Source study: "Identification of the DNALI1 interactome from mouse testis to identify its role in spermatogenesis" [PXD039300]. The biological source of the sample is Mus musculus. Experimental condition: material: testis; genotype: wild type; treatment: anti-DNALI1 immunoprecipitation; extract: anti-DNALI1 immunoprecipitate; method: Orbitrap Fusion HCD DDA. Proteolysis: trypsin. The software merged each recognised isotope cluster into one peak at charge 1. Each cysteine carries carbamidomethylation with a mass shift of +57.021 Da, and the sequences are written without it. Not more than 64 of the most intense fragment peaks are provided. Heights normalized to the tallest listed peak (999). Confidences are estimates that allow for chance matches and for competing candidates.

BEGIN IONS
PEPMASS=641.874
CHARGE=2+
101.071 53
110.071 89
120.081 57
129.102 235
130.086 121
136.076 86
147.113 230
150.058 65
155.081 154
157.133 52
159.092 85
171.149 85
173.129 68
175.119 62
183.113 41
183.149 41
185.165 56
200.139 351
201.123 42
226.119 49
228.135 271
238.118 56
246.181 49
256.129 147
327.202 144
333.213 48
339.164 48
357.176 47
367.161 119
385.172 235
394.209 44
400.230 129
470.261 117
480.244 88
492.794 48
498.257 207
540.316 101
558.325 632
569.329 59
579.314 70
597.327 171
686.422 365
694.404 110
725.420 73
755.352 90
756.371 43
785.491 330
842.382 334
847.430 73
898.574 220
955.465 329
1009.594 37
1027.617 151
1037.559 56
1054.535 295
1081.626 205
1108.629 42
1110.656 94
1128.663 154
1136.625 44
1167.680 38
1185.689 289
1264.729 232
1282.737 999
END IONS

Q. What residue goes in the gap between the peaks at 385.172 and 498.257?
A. Difference 113.085, in line with leucine or isoleucine (L/I) (residue mass 113.084).

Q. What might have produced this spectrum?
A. PGTELVKPGASVK
Confidence: 0.99

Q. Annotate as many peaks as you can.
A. y1-H2O = 129.102; y1-NH3 = 130.086; y1 = 147.113; b2 = 155.081; internal PGA = 226.119; a3 = 228.135; b3-H2O = 238.118; y2 = 246.181; b3 = 256.129; y3 = 333.213; a4 = 357.176; b4-H2O = 367.161; b4 = 385.172; a5 = 470.261; b5-H2O = 480.244; b5 = 498.257; y6-H2O = 540.316; y6 = 558.325; a6 = 569.329; b6-H2O = 579.314; b6 = 597.327; y7 = 686.422; b7 = 725.420; y8 = 785.491; y9 = 898.574; y10-H2O = 1009.594; y10 = 1027.617; b11 = 1037.559; y11-H2O = 1110.656; y11 = 1128.663; b12 = 1136.625; y12-H2O = 1167.680; y12 = 1185.689; prec = 1282.737